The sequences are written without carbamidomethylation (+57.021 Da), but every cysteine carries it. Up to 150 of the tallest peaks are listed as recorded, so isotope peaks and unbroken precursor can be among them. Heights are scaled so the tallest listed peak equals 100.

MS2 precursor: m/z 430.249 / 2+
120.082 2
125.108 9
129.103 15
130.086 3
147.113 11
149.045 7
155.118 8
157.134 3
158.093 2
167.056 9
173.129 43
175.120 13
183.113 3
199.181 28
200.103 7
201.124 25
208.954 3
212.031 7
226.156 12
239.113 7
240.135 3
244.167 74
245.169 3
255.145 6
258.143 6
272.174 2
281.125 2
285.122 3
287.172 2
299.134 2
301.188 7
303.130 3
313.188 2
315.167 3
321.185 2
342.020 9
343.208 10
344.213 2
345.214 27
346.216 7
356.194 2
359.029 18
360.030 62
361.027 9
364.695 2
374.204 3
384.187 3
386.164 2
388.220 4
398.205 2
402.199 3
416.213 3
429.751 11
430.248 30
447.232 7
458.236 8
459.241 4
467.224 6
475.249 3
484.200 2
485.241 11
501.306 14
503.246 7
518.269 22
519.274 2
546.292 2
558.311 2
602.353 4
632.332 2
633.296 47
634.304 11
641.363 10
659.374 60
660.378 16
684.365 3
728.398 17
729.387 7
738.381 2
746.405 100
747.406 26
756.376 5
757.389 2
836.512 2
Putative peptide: LSGTGVTPK (prob. 99%)
Mods: none | Backbone bonds with an ion: 8 of 8 | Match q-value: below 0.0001 | Species: Brucella abortus | Measured neutral mass: 858.483 Da
Fragment matches: {"129.103": "y1-H2O", "130.086": "y1-NH3", "147.113": "y1", "173.129": "a2", "183.113": "b2-H2O", "201.124": "b2", "226.156": "y2-H2O", "240.135": "b3-H2O", "244.167": "y2", "245.169": "y2 13C", "258.143": "b3", "303.130": "internal SGTG", "315.167": "internal GTGV", "321.185": "y7-H2O^2", "345.214": "y3", "346.216": "y3 13C", "388.220": "a5", "398.205": "b5-H2O", "416.213": "b5", "430.248": "precursor^2", "501.306": "y5", "602.353": "y6", "641.363": "y7-H2O", "659.374": "y7", "660.378": "y7 13C", "728.398": "y8-H2O", "746.405": "y8", "747.406": "y8 13C"}

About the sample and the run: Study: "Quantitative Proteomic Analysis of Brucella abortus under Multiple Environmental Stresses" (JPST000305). The sample was taken from Brucella abortus. Recorded for this sample: strain: 104-M; material: cells. Protein digestion was performed with trypsin. Acquired on Q Exactive.